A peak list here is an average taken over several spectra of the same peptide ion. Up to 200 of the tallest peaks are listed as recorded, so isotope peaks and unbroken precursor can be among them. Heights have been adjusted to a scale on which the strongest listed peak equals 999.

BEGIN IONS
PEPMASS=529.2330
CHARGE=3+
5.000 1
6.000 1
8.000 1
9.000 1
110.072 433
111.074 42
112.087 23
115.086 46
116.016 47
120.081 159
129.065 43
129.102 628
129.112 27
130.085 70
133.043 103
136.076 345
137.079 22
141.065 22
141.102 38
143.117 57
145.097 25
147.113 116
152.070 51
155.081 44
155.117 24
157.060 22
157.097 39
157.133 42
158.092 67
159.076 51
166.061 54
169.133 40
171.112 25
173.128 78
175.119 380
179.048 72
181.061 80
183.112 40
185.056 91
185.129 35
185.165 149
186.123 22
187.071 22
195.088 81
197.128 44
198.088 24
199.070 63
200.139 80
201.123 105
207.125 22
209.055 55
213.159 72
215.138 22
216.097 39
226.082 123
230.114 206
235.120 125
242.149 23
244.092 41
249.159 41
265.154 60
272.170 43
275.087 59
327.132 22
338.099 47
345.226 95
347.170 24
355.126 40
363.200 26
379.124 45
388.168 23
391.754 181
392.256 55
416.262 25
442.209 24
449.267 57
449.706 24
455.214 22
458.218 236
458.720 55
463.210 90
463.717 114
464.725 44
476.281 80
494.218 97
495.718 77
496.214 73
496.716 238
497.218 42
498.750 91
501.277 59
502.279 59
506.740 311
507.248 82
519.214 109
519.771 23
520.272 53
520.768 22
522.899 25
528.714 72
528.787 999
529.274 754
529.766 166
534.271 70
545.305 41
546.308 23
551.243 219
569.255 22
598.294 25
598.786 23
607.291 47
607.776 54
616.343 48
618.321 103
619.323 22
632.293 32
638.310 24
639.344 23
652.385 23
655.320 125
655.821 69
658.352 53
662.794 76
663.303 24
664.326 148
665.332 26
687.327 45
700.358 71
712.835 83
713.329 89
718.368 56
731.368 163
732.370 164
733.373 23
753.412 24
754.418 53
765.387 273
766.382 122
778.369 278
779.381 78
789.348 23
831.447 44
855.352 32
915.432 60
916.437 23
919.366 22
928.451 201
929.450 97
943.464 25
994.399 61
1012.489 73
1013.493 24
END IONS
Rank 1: ENESNPHNLGGMMR [very high, 99%]
PTMs: none
Elemental formula: C62H100N22O23S2
Explained intensity: 24%
Species: Escherichia coli
Stretches of unproven order: E1-N2, S4-N5, G11-M13
Explained peaks: 110.072 -> imm(H), 175.119 -> y1, 506.740 -> y9^2, 778.369 -> y7, 458.218 -> y8^2, 551.243 -> y5, 664.326 -> y6, 226.082 -> b2-H2O, 494.218 -> y4, 463.210 -> int(NPHN), 507.248 -> y9^2 iso1, 779.381 -> y7 iso1, 662.794 -> y12-H2O^2, 1012.489 -> y9, 158.092 -> y1-NH3, 915.432 -> y8, 458.720 -> y8^2 iso1, 607.291 -> y11^2, 111.074 -> imm(H) iso1, 244.092 -> b2, 355.126 -> b3-H2O, 216.097 -> a2, 129.112 -> imm(R), 665.332 -> y6 iso1, 449.706 -> y8-NH3^2, 663.303 -> y12-H2O^2 iso1, 1013.493 -> y9 iso1, 916.437 -> y8 iso1, 112.087 -> imm(R-NH3)

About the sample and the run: This one is from Escherichia coli. Tandem mass spectra were obtained by HCD.